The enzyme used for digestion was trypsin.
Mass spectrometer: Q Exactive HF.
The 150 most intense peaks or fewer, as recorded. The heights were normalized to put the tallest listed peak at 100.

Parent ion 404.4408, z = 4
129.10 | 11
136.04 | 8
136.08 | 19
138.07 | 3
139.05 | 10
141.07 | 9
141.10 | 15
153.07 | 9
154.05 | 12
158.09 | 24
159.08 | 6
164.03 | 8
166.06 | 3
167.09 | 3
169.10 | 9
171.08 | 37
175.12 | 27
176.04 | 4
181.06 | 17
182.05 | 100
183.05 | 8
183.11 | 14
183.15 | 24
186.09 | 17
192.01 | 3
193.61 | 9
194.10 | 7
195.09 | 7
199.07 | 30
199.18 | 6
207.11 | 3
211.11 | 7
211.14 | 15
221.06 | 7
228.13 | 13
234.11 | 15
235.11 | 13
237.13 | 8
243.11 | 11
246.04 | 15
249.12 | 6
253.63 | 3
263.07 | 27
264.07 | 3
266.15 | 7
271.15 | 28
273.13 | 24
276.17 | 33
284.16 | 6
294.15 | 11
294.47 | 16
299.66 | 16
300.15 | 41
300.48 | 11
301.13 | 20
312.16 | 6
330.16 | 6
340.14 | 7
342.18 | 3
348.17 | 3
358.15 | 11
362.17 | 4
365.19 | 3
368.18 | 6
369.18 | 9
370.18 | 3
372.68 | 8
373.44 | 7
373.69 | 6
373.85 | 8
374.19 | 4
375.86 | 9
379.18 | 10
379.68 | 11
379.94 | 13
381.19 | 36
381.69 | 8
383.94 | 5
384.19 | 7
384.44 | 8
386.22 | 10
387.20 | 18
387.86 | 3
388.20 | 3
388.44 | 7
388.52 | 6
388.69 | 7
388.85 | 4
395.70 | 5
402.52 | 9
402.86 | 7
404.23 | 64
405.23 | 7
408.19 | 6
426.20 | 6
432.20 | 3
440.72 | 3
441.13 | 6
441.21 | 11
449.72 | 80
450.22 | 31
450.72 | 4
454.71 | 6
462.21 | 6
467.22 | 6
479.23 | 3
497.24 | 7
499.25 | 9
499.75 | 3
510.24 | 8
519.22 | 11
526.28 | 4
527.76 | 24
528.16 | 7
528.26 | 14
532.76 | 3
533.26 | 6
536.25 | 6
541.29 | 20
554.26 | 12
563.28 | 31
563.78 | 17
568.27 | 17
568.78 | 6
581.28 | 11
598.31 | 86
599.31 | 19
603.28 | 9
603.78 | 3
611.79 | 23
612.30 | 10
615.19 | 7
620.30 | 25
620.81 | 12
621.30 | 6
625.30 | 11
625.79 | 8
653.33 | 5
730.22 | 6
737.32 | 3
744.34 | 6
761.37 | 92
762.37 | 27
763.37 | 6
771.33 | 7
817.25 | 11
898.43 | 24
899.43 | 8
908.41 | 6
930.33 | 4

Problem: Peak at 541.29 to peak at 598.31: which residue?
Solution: The gap amounts to 57.02; the matching residue is glycine (G) at residue mass 57.02.

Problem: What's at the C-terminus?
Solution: Arginine (R)

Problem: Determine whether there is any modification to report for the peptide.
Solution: Affirmative: oxidation on M2.

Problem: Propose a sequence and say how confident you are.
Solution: DM[Oxidation]LNAGVHYGHQTR (0.99)

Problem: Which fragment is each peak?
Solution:
136.08	immonium Y
158.09	y1-NH3
167.09	internal GH-CO
175.12	y1
186.09	internal NA
193.61	y3-H2O^2+
194.10	y3-NH3^2+
195.09	internal GH
199.07	b2-CH4SO
228.13	internal LN
237.13	internal VH
243.11	internal NAG
263.07	b2
264.07	b2 13C
271.15	y4^2+
273.13	internal HY-CO
276.17	y2
299.66	y5^2+
300.15	y7^3+
300.48	y7^3+ 13C
301.13	internal HY
312.16	b3-CH4SO
342.18	internal NAGV
358.15	internal HYG
365.19	internal AGVH
372.68	y6-NH3^2+
375.86	y10^3+
381.19	y6^2+
381.69	y6^2+ 13C
386.22	y3-H2O
387.20	y3-NH3
388.44	precursor-CH4SO^4+
388.69	precursor-CH4SO^4+ 13C
426.20	b4-CH4SO
440.72	y7-H2O^2+
441.21	y7-NH3^2+
449.72	y7^2+
450.22	y7^2+ 13C
450.72	y7^2+ 13C2
497.24	b5-CH4SO
499.25	y8^2+
499.75	y8^2+ 13C
527.76	y9^2+
528.26	y9^2+ 13C
541.29	y4
554.26	b6-CH4SO
563.28	y10^2+
563.78	y10^2+ 13C
581.28	y5-NH3
598.31	y5
599.31	y5 13C
611.79	y11-NH3^2+
612.30	y11-NH3^2+ 13C
620.30	y11^2+
620.81	y11^2+ 13C
621.30	y11^2+ 13C2
653.33	b7-CH4SO
744.34	y6-NH3
761.37	y6
762.37	y6 13C
763.37	y6 13C2
898.43	y7
899.43	y7 13C